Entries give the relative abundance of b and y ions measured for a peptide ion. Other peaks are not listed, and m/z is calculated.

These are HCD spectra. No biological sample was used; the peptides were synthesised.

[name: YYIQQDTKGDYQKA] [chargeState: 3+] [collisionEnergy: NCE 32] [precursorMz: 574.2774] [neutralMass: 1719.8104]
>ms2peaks
(218.15 77%) y2+
(327.13 100%) b2+
(346.21 6%) y3+
(405.21 16%) y7++
(440.22 7%) b3+
(455.74 22%) y8++
(509.27 28%) y4+
(513.25 6%) y9++
(520.76 4%) b8++
(568.28 24%) b4+
(577.28 22%) y10++
(624.30 24%) y5+
(641.31 54%) y11++
(681.32 38%) y6+
(697.85 99%) y12++
(779.38 44%) y13++
(809.42 8%) y7+
(910.46 19%) y8+
(1025.49 28%) y9+
(1153.55 29%) y10+
(1281.61 7%) y11+
END

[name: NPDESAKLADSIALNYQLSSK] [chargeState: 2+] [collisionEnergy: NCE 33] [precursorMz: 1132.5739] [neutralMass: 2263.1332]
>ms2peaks
(147.11 17%) y1+
(212.10 45%) b2+
(234.14 31%) y2+
(321.18 99%) y3+
(327.13 19%) b3+
(434.26 87%) y4+
(456.17 79%) b4+
(543.20 53%) b5+
(562.32 62%) y5+
(614.24 42%) b6+
(656.82 28%) b13++
(713.36 6%) b14++
(725.38 51%) y6+
(742.34 45%) b7+
(770.39 7%) b15++
(825.96 8%) y15++
(839.43 100%) y7+
(851.92 17%) b16++
(855.42 95%) b8+
(904.99 7%) y17++
(926.46 43%) b9+
(952.51 61%) y8+
(969.51 25%) y18++
(972.49 6%) b18++
(1023.55 84%) y9+
(1027.03 9%) y19++
(1041.48 44%) b10+
(1075.55 30%) y20++
(1128.52 22%) b11+
(1136.63 18%) y10+
(1223.66 69%) y11+
(1241.60 10%) b12+
(1312.64 23%) b13+
(1338.69 49%) y12+
(1409.73 68%) y13+
(1522.81 45%) y14+
(1650.91 10%) y15+
END

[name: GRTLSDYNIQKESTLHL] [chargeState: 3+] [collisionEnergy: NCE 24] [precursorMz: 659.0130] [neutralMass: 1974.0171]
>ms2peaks
(132.10 78%) y1+
(242.15 17%) y4++
(269.16 91%) y2+
(414.23 24%) y7++
(454.22 20%) b8++
(478.26 14%) y8++
(510.76 29%) b9++
(534.81 23%) y9++
(570.32 27%) y5+
(591.83 19%) y10++
(630.32 91%) b6+
(673.36 59%) y11++
(699.37 43%) y6+
(703.36 21%) b12++
(774.39 16%) y13++
(793.38 41%) b7+
(827.46 57%) y7+
(853.94 61%) b15++
(881.45 38%) y15++
(907.43 100%) b8+
(922.47 19%) b16++
(955.52 48%) y8+
(1020.51 48%) b9+
(1148.57 54%) b10+
END

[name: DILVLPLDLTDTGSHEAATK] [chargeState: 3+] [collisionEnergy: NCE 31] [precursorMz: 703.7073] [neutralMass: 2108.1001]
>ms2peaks
(147.11 5%) y1+
(229.12 75%) b2+
(248.16 8%) y2+
(319.20 6%) y3+
(342.20 70%) b3+
(390.23 8%) y4+
(441.27 29%) b4+
(451.22 3%) y9++
(508.74 1%) y10++
(554.35 3%) b5+
(559.26 3%) y11++
(615.80 4%) y12++
(651.41 1%) b6+
(656.34 7%) y6+
(673.32 12%) y13++
(729.86 8%) y14++
(743.37 4%) y7+
(778.38 100%) y15++
(800.39 12%) y8+
(834.93 40%) y16++
(884.46 3%) y17++
(901.44 16%) y9+
(941.00 2%) y18++
(1016.46 17%) y10+
(1117.51 24%) y11+
(1230.60 10%) y12+
(1345.62 13%) y13+
(1458.71 4%) y14+
(1555.76 6%) y15+
END

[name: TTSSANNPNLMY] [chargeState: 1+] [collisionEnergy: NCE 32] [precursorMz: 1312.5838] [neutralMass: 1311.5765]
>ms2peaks
(203.10 13%) b2+
(313.12 25%) y2+
(448.20 9%) b5+
(562.25 29%) b6+
(637.30 100%) y5+
(676.29 43%) b7+
(751.34 7%) y6+
(773.34 19%) b8+
(887.39 15%) b9+
(1000.47 26%) b10+
END

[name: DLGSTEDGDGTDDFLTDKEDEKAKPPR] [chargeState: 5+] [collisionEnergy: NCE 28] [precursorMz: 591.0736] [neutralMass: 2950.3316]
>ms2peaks
(175.12 2%) y1+
(229.12 53%) b2+
(249.16 2%) y4++
(284.68 2%) y5++
(286.14 17%) b3+
(348.73 7%) y6++
(369.22 16%) y3+
(373.17 9%) b4+
(399.89 3%) y10+++
(413.25 27%) y7++
(470.76 4%) y8++
(471.92 6%) y12+++
(474.22 5%) b5+
(497.32 4%) y4+
(509.61 6%) y13+++
(535.29 5%) y9++
(558.63 21%) y14+++
(568.36 10%) y5+
(596.98 26%) y15+++
(599.33 10%) y10++
(603.26 11%) b6+
(635.32 100%) y16+++
(656.85 7%) y11++
(669.00 33%) y17+++
(688.01 91%) y18+++
(707.37 24%) y12++
(718.29 6%) b7+
(726.35 24%) y19+++
(745.36 33%) y20+++
(763.91 12%) y13++
(775.31 3%) b8+
(783.70 30%) y21+++
(826.71 6%) y22+++
(837.45 7%) y14++
(894.96 6%) y15++
(952.47 5%) y16++
(1003.00 1%) y17++
END

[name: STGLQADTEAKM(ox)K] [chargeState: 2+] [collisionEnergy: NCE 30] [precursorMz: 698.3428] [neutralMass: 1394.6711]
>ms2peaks
(147.11 8%) y1+
(189.09 22%) b2+
(246.11 53%) b3+
(294.15 26%) y2+
(359.19 35%) b4+
(422.24 16%) y3+
(455.22 1%) y8++
(487.25 18%) b5+
(493.28 21%) y4+
(519.25 24%) y9++
(558.29 9%) b6+
(575.79 17%) y10++
(604.30 71%) y11++
(622.32 11%) y5+
(654.83 14%) y12++
(673.32 8%) b7+
(723.37 33%) y6+
(838.40 46%) y7+
(903.41 4%) b9+
(909.43 100%) y8+
(1037.49 61%) y9+
(1102.54 3%) b11+
(1150.58 5%) y10+
(1207.60 15%) y11+
(1249.57 3%) b12+
END

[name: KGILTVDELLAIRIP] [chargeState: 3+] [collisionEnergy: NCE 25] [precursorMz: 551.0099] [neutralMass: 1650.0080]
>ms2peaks
(116.07 14%) y1+
(229.15 2%) y2+
(285.19 6%) y5++
(341.73 16%) y6++
(385.26 12%) y3+
(412.29 4%) b4+
(428.74 8%) b8++
(485.28 11%) b9++
(498.34 52%) y4+
(513.34 3%) b5+
(541.83 8%) b10++
(569.38 100%) y5+
(577.34 4%) b11++
(612.41 7%) b6+
(682.46 44%) y6+
(711.94 14%) b13++
(727.43 5%) b7+
(768.48 25%) b14++
(795.55 5%) y7+
(856.48 55%) b8+
(969.56 65%) b9+
(1082.65 4%) b10+
(1153.68 3%) b11+
END

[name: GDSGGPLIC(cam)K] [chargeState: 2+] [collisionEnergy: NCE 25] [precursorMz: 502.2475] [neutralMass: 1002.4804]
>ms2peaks
(147.11 30%) y1+
(173.06 37%) b2+
(260.09 18%) b3+
(307.14 100%) y2+
(315.69 33%) y5++
(317.11 6%) b4+
(344.20 20%) y6++
(372.71 4%) y7++
(374.13 15%) b5+
(416.22 63%) y8++
(420.23 31%) y3+
(471.18 1%) b6+
(473.74 4%) y9++
(533.31 7%) y4+
(584.27 9%) b7+
(630.36 76%) y5+
(687.39 59%) y6+
(697.35 10%) b8+
(744.41 60%) y7+
(831.44 51%) y8+
(857.38 6%) b9+
END

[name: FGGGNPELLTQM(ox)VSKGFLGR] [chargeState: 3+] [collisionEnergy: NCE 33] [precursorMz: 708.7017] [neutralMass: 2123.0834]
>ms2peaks
(175.12 12%) y1+
(205.10 28%) b2+
(232.14 13%) y2+
(262.12 16%) b3+
(319.14 10%) b4+
(339.21 1%) y6++
(345.22 9%) y3+
(382.72 1%) y7++
(433.18 26%) b5+
(492.29 6%) y4+
(505.78 6%) y9++
(549.31 40%) y5+
(569.81 6%) y10++
(620.33 34%) y11++
(659.28 2%) b7+
(676.87 36%) y12++
(733.41 42%) y13++
(764.44 47%) y7+
(772.36 4%) b8+
(797.93 20%) y14++
(846.46 100%) y15++
(863.51 23%) y8+
(903.48 2%) y16++
(931.99 4%) y17++
(960.50 9%) y18++
(989.01 11%) y19++
(1010.55 16%) y9+
(1138.60 12%) y10+
(1239.65 26%) y11+
(1352.74 10%) y12+
(1465.82 4%) y13+
END